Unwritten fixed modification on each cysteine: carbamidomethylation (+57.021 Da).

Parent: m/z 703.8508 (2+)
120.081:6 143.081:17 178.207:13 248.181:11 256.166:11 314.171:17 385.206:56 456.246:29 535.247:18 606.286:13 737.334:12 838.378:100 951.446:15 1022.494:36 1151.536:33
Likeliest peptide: [Carbamyl]-VLEAITMAGESSR (prob. 90%)
Modified residues: carbamylation on the N-terminus
Monoisotopic mass: 1405.6871 Da
Matched intensity: 85%
Bond coverage: 7 of 12
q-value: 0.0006
Order not fixed by the main ion series: T6-M7, G9-R13
Labelled peaks:
120.081 6 ?
143.081 17 b1
178.207 13 ?
248.181 11 ?
256.166 11 b2
314.171 17 LEA internal
385.206 56 b3
456.246 29 b4
535.247 18 y5
606.286 13 y6
737.334 12 ?
838.378 100 y8
951.446 15 ?
1022.494 36 y10
1151.536 33 y11

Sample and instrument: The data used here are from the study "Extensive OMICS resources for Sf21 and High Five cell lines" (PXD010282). Species listed for the study: Spodoptera frugiperda and Trichoplusia ni. Experimental condition: strain: High Five; material: cells; extract: tryptic peptides, high pH reversed-phase prefractionated; method: MaxQuant Andromeda peak list, HCD FTMS. The protease here was trypsin. The peak lists were processed by MaxQuant, which moves fragments of known charge to their 1+ m/z.